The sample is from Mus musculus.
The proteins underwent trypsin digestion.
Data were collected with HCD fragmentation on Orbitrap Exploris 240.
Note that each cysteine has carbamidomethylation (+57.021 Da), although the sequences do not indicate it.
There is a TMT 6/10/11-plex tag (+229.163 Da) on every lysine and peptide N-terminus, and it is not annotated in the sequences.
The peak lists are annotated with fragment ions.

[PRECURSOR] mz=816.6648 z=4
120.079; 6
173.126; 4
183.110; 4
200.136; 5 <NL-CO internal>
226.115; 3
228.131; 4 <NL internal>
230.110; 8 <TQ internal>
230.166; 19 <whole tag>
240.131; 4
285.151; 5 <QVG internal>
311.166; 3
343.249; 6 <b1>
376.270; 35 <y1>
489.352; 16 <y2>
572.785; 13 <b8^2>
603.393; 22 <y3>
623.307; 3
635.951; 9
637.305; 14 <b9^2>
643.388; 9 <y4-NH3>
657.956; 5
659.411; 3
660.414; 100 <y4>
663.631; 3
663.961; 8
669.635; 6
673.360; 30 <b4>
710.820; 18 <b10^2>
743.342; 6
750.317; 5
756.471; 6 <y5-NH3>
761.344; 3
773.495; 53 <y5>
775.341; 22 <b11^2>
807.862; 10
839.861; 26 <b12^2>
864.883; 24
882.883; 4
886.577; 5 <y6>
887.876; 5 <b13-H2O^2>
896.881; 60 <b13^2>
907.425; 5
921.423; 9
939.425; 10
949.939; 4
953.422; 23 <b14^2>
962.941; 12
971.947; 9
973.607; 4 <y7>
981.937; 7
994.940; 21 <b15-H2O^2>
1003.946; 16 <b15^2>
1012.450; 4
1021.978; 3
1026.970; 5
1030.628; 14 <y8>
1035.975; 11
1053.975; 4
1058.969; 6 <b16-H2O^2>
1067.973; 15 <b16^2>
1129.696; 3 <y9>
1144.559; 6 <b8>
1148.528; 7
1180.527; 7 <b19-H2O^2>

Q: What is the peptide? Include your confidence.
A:
- ITNDAREDEM(ox)EENLTQVGSILGNLK [99%]